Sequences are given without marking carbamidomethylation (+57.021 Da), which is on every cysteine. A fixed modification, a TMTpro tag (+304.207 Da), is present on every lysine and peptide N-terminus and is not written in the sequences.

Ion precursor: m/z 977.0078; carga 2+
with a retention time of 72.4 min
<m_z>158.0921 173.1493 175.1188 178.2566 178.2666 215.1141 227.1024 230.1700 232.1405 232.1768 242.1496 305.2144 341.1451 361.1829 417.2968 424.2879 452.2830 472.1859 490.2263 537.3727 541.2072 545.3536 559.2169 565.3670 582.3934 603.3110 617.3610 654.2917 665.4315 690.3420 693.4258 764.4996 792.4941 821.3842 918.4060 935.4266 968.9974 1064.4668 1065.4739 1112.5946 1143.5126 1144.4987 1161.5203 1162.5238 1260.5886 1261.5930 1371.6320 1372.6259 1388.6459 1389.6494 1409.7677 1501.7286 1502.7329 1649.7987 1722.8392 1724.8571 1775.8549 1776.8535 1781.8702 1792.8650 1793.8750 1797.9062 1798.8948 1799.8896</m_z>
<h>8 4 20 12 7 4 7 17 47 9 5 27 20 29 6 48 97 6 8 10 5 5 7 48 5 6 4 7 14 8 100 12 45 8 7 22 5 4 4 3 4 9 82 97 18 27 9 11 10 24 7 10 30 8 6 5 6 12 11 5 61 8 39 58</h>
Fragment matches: 175.1188: y1 | 232.1405: y2 | 361.1829: y3 | 490.2263: y4 | 603.3110: y5 | 690.3420: y6 | 821.3842: y7 | 935.4266: y8 | 1064.4668: y9 | 1161.5203: y10 | 1260.5886: y11 | 1388.6459: y12 | 1501.7286: y13 | 452.2830: b1 | 565.3670: b2 | 693.4258: b3 | 792.4941: b4 | 158.0921: y1-NH3 | 215.1141: y2-NH3 | 918.4060: y8-NH3 | 1143.5126: y10-H2O | 1144.4987: y10-NH3 | 1371.6320: y12-NH3 | 424.2879: a1 | 537.3727: a2 | 665.4315: a3 | 764.4996: a4 | 227.1024: internal PE | 242.1496: internal IQ | 341.1451: internal PEN | 472.1859: internal PENM | 559.2169: internal PENMS | 305.2144: cleaved tag | 1065.4739: y9 M+1 | 1162.5238: y10 M+1 | 1261.5930: y11 M+1 | 1372.6259: y12-NH3 M+1
Possible sequences:
1) FIQVPENMSIEEGR (confidence 99%)
Chemical formula: C79[13C]7H138N20[15N]2O27S
Monoisotopic mass: 1951.9998 Da
Mass error: +0.6 ppm
Share of listed intensity explained: 71%
Bond coverage: 13 of 13
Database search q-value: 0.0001
Taxon: Mus musculus
Neutral mass: 1952.001 Da
Stretches of unproven order: none

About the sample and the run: The sample material stems from Mus musculus. Recorded for this sample: material: heart. The proteins underwent trypsin digestion. Acquisition: HCD on Orbitrap Fusion Lumos.